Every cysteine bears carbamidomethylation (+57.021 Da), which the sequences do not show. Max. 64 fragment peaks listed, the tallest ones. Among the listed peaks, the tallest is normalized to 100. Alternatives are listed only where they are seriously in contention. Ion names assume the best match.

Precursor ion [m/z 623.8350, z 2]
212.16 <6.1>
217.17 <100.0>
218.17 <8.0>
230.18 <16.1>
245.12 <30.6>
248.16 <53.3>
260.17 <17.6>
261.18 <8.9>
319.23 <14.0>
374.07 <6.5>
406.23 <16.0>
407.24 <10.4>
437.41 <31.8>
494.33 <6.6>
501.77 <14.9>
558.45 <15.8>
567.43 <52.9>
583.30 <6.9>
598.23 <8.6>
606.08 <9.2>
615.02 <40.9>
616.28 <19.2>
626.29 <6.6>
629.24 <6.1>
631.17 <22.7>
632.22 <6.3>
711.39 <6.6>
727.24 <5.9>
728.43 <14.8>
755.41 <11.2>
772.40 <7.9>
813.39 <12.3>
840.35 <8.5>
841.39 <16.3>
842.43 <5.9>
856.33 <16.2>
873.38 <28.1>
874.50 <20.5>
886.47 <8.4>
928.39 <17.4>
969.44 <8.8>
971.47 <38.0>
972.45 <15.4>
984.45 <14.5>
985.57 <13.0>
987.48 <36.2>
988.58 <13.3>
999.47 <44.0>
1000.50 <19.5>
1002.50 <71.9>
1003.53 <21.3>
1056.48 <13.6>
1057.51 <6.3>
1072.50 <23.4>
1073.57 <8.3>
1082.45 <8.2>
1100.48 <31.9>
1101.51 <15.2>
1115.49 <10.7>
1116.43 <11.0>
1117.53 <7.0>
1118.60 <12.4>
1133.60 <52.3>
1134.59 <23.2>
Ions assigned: {"y5": 583.30, "y6 +Q": 711.39, "y7 +E": 840.35, "y8 +F": 987.48, "y9 +K": 1115.49, "y9++": 558.45, "b9": 1100.48, "b8-H2O": 969.44, "b9-H2O": 1082.45, "a9": 1072.50, "b2 or y2": 260.17, "parent-H2O++": 615.02, "y8 M+1": 988.58, "b9 M+1": 1101.51}
Possible sequences:
* MKFEQSHVLK - high
Mods: none
Formula: C56H91N15O15S
Share of listed intensity explained: 20%
Cleavages seen: 6 of 9
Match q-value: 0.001
Protein: L-glutamine--4-(methylsulfanyl)-2-oxobutanoate aminotransferase (mtnE, O31665)
Taxon: Bacillus subtilis
Neutral mass: 1245.655 Da

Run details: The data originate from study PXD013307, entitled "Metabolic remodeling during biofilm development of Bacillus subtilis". The sample originates from Bacillus subtilis subsp. subtilis NCIB 3610 = ATCC 6051 = DSM 10. Conditions of this sample: strain: NCIB 3610; material: pellicle biofilm cells; time: 32 h. Proteolytic enzyme: trypsin. MS/MS fragmentation: HCD. Fragment masses are of low resolution, good to about 0.5 m/z.